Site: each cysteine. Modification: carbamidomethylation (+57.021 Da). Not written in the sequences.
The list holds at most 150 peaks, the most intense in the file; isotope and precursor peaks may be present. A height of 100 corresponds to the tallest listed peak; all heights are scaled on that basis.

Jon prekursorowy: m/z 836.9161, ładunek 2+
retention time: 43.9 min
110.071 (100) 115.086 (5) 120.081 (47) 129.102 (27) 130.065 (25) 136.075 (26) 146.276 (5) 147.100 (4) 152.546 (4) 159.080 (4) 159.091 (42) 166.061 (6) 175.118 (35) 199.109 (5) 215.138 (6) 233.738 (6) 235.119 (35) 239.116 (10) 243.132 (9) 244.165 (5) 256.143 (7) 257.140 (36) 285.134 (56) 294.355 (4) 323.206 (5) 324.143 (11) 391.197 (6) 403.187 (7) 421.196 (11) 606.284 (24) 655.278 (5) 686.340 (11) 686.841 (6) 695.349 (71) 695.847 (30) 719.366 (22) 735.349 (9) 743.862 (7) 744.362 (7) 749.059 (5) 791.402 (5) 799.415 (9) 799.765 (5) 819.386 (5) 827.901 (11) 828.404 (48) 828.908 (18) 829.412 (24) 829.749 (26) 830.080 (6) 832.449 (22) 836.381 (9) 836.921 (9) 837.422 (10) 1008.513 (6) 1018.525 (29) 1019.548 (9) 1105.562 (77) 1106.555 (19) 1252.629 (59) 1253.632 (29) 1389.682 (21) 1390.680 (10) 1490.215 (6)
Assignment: WPHFSWLLSQSER
ID confidence: 0.99
Elemental formula: C79H109N21O20 | Calculated monoisotopic mass: 1671.8158 Da | Precursor mass error: +1.1 ppm | Species: Homo sapiens
Annotated peaks:
| m/z | ion |
|---|---|
| 110.071 | immonium H |
| 120.081 | immonium F |
| 159.091 | immonium W |
| 175.118 | y1 |
| 235.119 | internal PH |
| 256.143 | a2 |
| 257.140 | internal HF-28 |
| 285.134 | internal HF |
| 391.197 | y3 |
| 403.187 | b3-18 |
| 421.196 | b3 |
| 606.284 | y5 |
| 686.340 | y11-18^2 |
| 686.841 | y11-18^2 isotope |
| 695.349 | y11^2 |
| 695.847 | y11^2 isotope |
| 719.366 | y6 |
| 735.349 | y12-17^2 |
| 743.862 | y12^2 |
| 744.362 | y12^2 isotope |
| 827.901 | precursor-18^2 |
| 828.404 | precursor-17^2 |
| 828.908 | precursor-17^2 isotope |
| 829.412 | precursor-17^2 2nd isotope |
| 832.449 | y7 |
| 1018.525 | y8 |
| 1105.562 | y9 |
| 1252.629 | y10 |
| 1253.632 | y10 isotope |
| 1389.682 | y11 |
| 1390.680 | y11 isotope |

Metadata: Species of origin: Homo sapiens. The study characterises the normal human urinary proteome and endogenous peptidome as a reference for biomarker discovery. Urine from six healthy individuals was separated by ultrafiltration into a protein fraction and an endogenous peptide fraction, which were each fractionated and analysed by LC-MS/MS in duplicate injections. Experimental condition: material: urine; clinical group: healthy; extract: protein fraction (ultrafiltration retentate, digested); fraction: fraction 7-9; method: LC-MS/MS, Q Exactive. The method of fragmentation was HCD.